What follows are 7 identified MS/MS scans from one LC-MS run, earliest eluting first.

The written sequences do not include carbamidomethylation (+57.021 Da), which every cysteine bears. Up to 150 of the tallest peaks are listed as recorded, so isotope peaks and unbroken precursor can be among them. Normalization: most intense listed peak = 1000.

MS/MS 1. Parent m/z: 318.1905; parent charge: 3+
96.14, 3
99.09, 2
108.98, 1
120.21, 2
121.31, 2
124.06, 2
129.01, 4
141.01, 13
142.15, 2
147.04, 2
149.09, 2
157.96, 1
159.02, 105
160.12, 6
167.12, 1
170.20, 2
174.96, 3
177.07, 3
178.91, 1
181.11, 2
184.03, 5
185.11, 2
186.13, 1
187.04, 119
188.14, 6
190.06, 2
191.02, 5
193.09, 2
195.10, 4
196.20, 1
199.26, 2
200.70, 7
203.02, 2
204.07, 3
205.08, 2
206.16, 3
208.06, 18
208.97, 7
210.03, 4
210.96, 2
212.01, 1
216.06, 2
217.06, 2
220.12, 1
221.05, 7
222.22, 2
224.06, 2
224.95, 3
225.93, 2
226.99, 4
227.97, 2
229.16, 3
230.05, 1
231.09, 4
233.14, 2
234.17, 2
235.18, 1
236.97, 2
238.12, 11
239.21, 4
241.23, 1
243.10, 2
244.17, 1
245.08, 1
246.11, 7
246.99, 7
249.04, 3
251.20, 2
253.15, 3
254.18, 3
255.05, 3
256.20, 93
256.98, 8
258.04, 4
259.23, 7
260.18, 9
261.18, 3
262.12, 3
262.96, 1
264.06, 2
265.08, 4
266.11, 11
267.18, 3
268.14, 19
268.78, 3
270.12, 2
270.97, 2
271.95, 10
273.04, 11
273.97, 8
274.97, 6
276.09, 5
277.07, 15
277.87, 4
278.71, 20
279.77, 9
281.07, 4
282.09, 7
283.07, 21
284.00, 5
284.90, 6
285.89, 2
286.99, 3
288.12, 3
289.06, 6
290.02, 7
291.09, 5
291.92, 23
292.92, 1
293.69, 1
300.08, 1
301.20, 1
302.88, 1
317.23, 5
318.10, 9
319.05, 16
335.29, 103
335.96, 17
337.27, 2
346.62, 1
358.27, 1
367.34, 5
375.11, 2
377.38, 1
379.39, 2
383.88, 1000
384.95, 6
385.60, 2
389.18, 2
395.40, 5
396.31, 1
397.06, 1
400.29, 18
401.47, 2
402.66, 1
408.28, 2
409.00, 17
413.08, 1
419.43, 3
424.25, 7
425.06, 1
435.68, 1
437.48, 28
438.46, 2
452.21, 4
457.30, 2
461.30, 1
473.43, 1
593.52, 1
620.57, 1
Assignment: DAPIRPGVK
Assignment confidence: 99%
Error: -0.5 ppm
Share of listed intensity explained: 69%
Bond coverage: 3 of 8
Annotation: 278.71 y_5(2+); 335.29 y_6(2+); 383.88 y_7(2+); 187.04 b_2; 159.02 a_2; 256.20 a_3 or y_7(3+)

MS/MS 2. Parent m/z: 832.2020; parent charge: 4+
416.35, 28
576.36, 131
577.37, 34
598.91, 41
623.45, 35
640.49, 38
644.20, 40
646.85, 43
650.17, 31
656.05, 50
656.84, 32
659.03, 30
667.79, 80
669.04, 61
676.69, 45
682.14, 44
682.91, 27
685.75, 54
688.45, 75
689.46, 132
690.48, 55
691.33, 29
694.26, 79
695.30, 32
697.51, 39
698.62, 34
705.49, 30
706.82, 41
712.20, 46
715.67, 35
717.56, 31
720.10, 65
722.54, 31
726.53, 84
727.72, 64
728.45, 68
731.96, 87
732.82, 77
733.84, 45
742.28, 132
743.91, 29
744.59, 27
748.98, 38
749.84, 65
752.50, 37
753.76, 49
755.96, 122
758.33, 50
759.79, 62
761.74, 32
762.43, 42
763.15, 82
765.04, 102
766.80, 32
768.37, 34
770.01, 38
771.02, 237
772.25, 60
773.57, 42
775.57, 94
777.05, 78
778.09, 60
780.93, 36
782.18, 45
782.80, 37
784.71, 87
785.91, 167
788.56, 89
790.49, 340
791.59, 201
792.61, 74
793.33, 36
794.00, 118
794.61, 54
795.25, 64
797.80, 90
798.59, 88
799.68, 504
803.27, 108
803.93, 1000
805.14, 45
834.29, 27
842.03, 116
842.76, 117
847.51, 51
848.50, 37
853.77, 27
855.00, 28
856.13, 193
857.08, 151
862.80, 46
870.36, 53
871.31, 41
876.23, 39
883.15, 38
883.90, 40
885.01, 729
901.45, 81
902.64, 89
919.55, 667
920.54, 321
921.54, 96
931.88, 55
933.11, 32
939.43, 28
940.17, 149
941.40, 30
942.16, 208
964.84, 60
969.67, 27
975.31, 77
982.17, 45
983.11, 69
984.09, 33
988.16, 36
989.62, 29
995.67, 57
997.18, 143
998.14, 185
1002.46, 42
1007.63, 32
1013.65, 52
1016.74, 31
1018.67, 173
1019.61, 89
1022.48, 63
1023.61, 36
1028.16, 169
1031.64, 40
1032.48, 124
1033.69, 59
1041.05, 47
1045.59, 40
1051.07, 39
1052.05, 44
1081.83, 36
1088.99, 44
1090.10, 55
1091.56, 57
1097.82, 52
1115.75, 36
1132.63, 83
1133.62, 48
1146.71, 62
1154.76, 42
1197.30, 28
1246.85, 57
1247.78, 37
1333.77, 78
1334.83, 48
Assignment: DIPAVNRRTSIICTIGPKSNNVETLCKLR
Assignment confidence: 99%
Error: +0.9 ppm
Share of listed intensity explained: 27%
Bond coverage: 9 of 28
Annotation: 416.35 y_3; 576.36 y_4; 689.46 y_5; 790.49 y_6; 919.55 y_7; 1018.67 y_8; 1132.63 y_9; 1333.77 y_11; 799.68 b_14(2+); 997.18 b_18(2+); 803.27 b_22(3+); 901.45 y_7-H2O; 856.13 b_15(2+) or y_15-H2O(2+); 577.37 y_4 M+1; 690.48 y_5 M+1; 791.59 y_6 M+1; 920.54 y_7 M+1; 1019.61 y_8 M+1; 1133.62 y_9 M+1; 1334.83 y_11 M+1

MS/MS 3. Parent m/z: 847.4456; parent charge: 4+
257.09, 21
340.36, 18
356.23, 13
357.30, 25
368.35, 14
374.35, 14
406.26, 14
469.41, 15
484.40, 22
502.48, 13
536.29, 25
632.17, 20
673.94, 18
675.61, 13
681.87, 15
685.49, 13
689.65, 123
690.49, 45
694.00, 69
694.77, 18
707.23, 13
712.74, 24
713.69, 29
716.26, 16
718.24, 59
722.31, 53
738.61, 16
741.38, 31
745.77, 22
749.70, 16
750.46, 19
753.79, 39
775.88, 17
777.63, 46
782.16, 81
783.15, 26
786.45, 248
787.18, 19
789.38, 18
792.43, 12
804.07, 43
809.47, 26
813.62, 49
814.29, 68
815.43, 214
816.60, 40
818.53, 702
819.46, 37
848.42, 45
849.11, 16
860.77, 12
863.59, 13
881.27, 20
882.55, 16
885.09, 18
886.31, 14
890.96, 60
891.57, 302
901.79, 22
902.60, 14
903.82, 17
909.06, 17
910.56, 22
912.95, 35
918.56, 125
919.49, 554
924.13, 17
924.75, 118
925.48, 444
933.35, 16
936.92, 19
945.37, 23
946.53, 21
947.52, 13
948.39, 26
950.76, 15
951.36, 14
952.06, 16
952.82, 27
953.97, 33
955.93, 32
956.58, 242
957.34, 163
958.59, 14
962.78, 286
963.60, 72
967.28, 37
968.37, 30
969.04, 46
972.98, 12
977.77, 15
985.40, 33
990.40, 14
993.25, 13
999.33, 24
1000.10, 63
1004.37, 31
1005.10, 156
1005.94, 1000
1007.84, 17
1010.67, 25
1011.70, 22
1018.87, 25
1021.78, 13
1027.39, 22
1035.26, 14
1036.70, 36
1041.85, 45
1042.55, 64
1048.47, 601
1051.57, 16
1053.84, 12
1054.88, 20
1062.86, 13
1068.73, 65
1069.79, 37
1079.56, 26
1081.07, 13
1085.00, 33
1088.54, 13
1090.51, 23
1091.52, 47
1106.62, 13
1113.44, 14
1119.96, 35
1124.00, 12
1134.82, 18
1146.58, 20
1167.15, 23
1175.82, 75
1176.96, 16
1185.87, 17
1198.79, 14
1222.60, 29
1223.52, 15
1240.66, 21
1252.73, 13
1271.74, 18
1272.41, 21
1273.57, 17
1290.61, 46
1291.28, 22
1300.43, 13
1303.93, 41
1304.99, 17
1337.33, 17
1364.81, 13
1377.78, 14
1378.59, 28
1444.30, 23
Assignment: DTAFTPEERQKFEISSRLPPIVETLQQQV
Assignment confidence: 99%
Error: +0.4 ppm
Share of listed intensity explained: 11%
Bond coverage: 6 of 28
Annotation: 536.29 b_5; 891.57 b_8; 1175.82 b_10; 1068.73 b_18(2+); 815.43 b_21(3+); 962.78 b_25(3+); 484.40 y_4-H2O; 1176.96 b_10 M+1

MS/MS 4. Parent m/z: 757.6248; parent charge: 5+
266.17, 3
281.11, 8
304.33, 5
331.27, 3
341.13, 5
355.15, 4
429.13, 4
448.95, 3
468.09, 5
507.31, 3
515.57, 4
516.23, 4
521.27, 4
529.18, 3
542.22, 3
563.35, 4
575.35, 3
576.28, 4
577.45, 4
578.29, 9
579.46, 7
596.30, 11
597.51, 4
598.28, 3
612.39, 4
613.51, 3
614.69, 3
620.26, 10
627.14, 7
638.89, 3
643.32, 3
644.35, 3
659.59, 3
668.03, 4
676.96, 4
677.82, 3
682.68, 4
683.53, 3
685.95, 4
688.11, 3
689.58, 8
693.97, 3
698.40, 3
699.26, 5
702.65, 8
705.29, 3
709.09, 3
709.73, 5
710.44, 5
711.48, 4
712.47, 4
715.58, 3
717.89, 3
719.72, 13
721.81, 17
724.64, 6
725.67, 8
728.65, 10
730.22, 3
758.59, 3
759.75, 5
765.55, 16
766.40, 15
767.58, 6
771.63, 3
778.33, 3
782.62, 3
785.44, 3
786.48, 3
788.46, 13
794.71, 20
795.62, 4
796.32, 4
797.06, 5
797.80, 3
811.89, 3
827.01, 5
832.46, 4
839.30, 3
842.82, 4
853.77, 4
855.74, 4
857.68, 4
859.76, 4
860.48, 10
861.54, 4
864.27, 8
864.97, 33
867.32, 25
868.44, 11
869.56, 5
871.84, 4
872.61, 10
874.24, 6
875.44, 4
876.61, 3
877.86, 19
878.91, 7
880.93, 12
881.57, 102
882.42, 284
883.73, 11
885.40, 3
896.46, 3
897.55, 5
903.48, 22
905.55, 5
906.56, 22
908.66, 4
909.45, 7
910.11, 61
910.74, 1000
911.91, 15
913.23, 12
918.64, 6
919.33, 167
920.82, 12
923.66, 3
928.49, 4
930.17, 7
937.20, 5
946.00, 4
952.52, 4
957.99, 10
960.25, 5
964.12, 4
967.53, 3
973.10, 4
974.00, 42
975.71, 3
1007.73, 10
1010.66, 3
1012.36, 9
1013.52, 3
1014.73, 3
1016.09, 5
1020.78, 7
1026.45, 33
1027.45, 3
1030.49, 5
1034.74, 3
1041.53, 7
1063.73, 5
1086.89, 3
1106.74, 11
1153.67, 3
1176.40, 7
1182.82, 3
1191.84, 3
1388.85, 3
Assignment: DAVRVAQGVSGLVVDKGSLLRFLPYLYTGLQHALQ
Assignment confidence: 90%
Error: +1.1 ppm
Share of listed intensity explained: 53%
Bond coverage: 5 of 34
Annotation: 867.32 y_8; 910.74 y_15(2+); 794.71 b_23(3+); 881.57 b_25(3+); 919.33 b_26(3+); 974.00 b_20-H2O(2+); 868.44 y_8 M+1

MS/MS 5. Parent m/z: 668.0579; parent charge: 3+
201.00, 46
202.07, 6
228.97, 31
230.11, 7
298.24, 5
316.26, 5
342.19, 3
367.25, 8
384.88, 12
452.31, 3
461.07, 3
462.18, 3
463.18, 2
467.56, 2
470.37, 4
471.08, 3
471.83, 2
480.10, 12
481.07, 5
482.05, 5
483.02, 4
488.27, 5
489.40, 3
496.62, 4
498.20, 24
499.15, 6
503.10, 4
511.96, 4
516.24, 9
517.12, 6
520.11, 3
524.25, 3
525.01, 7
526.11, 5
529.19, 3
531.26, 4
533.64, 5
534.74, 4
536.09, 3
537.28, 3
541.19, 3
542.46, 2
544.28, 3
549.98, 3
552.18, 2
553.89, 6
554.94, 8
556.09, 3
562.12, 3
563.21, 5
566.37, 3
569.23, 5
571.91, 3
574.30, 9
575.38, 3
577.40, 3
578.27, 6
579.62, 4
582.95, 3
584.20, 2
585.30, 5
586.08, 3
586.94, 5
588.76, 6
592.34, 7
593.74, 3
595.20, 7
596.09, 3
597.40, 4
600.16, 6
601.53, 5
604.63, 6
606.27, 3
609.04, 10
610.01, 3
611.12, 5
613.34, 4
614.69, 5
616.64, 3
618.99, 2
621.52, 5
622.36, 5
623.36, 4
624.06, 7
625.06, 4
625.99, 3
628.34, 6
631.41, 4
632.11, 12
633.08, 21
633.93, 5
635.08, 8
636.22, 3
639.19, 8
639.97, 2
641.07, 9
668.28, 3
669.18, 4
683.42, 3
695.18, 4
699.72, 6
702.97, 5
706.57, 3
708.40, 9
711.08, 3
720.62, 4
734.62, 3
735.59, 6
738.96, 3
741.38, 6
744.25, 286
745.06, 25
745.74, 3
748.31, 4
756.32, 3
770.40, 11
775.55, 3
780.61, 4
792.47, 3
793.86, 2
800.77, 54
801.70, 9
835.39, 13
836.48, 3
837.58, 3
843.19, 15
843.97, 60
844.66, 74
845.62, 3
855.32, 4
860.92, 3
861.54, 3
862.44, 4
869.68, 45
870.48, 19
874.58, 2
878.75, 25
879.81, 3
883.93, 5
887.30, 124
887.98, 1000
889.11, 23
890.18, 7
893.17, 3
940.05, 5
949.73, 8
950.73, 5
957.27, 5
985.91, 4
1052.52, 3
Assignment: DISSLPISLLKTAKQLGFA
Assignment confidence: 90%
Error: +0.4 ppm
Share of listed intensity explained: 60%
Bond coverage: 4 of 18
Annotation: 744.25 y_14(2+); 800.77 y_15(2+); 843.97 y_16(2+); 887.98 y_17(2+); 228.97 b_2; 498.20 b_5-H2O; 201.00 a_2; 499.15 b_5-H2O M+1

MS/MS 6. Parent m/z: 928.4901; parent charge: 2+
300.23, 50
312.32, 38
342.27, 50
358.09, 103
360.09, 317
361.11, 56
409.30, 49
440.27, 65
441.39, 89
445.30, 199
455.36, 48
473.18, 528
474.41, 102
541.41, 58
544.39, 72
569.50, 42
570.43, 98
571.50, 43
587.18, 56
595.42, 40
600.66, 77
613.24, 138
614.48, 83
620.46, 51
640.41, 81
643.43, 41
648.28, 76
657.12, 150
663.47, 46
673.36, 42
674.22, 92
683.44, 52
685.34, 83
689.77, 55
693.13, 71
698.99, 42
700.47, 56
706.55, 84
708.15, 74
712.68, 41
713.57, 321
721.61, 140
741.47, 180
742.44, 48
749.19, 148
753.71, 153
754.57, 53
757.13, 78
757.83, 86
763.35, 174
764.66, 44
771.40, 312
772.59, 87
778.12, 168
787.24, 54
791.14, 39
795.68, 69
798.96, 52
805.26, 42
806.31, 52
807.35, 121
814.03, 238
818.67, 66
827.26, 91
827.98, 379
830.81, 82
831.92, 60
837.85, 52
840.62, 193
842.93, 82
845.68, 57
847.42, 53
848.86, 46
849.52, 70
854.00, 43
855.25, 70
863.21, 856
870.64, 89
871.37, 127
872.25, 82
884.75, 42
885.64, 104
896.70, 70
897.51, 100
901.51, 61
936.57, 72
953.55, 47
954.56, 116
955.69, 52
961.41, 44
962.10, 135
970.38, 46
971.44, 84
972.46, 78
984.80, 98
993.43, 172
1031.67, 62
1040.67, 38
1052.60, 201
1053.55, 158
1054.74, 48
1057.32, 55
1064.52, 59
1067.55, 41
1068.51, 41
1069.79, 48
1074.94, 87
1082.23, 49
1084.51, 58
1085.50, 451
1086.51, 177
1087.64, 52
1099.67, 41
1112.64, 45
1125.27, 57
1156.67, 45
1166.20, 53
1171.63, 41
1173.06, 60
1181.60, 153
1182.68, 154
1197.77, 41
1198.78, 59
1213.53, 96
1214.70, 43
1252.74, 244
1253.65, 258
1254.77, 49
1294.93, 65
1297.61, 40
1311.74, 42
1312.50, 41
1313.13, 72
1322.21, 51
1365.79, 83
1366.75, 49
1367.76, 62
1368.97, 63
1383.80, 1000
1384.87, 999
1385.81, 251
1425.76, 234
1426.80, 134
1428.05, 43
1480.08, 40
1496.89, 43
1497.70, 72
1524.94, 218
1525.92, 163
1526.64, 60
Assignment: DPM(+15.99)IPDSEALKVLVEAL
Assignment confidence: 99%
Error: +0.4 ppm
Share of listed intensity explained: 40%
Bond coverage: 11 of 16
Annotation: 544.39 y_5; 643.43 y_6; 771.40 y_7; 1171.63 y_11; 1383.80 y_13; 1496.89 y_14; 749.19 y_14(2+); 360.09 b_3; 473.18 b_4; 685.34 b_6; 901.51 b_8; 972.46 b_9; 1085.50 b_10; 1213.53 b_11; 1425.76 b_13; 713.57 b_13(2+); 1524.94 b_14; 863.21 b_16(2+); 1365.79 y_13-H2O; 445.30 a_4; 361.11 b_3 M+1; 772.59 y_7 M+1; 1086.51 b_10 M+1; 1214.70 b_11 M+1; 1384.87 y_13 M+1; 1426.80 b_13 M+1; 1525.92 b_14 M+1

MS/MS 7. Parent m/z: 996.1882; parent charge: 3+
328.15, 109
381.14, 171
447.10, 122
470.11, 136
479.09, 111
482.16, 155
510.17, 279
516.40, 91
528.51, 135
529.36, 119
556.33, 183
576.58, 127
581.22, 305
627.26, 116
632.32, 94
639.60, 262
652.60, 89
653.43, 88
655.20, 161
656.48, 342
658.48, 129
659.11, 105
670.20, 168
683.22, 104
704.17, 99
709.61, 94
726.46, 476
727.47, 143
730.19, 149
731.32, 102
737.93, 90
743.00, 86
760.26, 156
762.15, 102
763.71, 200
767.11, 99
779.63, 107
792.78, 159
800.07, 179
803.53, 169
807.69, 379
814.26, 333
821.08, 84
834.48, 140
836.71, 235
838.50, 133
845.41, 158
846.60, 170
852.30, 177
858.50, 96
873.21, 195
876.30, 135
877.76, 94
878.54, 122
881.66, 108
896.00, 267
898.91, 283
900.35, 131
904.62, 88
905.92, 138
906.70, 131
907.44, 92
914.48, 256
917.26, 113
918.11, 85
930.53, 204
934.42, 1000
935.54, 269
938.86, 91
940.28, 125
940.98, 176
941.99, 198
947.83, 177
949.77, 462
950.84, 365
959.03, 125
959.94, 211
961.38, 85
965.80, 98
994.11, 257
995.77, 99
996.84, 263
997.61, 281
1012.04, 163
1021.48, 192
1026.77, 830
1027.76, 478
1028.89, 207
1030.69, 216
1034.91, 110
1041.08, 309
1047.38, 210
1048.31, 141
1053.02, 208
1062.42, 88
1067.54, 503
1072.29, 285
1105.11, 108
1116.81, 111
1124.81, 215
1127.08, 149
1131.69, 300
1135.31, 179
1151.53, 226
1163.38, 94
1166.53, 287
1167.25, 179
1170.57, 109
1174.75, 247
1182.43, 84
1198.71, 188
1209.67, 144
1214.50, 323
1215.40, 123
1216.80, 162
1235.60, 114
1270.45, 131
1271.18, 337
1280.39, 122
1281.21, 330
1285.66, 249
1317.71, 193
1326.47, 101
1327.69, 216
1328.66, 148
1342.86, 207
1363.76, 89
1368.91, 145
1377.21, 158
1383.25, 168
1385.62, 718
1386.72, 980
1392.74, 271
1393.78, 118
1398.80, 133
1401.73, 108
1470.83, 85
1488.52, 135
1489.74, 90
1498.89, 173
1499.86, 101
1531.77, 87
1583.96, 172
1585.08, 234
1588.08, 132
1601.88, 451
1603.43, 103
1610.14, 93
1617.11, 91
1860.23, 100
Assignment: DVLVEVAPSQLSYSLPQIIPVVSESMW
Assignment confidence: 90%
Error: +0.6 ppm
Share of listed intensity explained: 16%
Bond coverage: 11 of 26
Annotation: 934.42 y_8; 1047.38 y_9; 1385.62 y_12; 1498.89 y_13; 328.15 b_3; 556.33 b_5; 726.46 b_7; 1151.53 b_11; 1401.73 b_13; 1601.88 b_15; 1174.75 b_22(2+); 1326.47 b_25(2+); 727.47 b_7 M+1; 935.54 y_8 M+1; 1048.31 y_9 M+1; 1499.86 y_13 M+1

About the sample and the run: The sample was sourced from Schizosaccharomyces pombe OY26. Cells lysed in RIPA with protease inhibitors, short in-gel run on 4-12% Bis-Tris gel, reduction/alkylation, in-gel digestion (AspN or GluC, 16 h), C18 StageTip desalting; nanoLC C18 110 min gradient, Orbitrap Elite, top-20 CID in ion trap. Sample details: strain: oy26; material: whole cell lysate; extract: in-gel digest with AspN. Peptides were generated by digestion with Asp-N. The instrument was LTQ Orbitrap Elite, and the fragmentation method was CID. MS2 resolution: low (0.5 m/z tolerance).